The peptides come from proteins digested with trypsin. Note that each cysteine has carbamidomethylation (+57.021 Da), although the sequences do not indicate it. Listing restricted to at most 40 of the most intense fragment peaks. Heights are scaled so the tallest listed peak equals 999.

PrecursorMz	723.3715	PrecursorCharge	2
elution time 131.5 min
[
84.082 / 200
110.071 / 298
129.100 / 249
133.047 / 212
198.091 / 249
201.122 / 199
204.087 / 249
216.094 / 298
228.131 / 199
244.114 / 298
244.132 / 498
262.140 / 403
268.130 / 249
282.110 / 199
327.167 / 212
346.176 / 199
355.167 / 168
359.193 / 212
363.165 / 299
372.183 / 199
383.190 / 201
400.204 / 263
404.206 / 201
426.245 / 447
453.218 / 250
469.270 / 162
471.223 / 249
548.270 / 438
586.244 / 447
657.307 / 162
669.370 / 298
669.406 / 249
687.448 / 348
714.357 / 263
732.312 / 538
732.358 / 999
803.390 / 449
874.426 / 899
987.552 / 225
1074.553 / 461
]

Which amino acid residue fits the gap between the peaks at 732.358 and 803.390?
Difference 71.032, in line with alanine (A) (residue mass 71.037).

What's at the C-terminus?
Lysine (K)

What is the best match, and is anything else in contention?
SGVQSIAAPSGSAADK - 0.99

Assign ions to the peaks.
imm(K-NH3) (84.08), y1-H2O+ (129.10), internal GSA-H2O (198.09), internal GSA (216.09), b3+ (244.13), y2+ (262.14), internal AAPS (327.17), b4-NH3+ (355.17), b4+ (372.18), y4+ (404.21), internal PSGSAA (471.22), y6+ (548.27), b8+ (714.36), y8+ (732.36), y9+ (803.39), y10+ (874.43), y12+ (1074.55)

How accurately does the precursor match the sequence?
Theory gives m/z 723.3652; the error is then +8.8 ppm.

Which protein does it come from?
Bifunctional purine biosynthesis protein ATIC (LOC443576, Q6ING0), residues 555 to 570; the same sequence is also encoded elsewhere (other genes: 2).

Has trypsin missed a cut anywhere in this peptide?
No site was missed.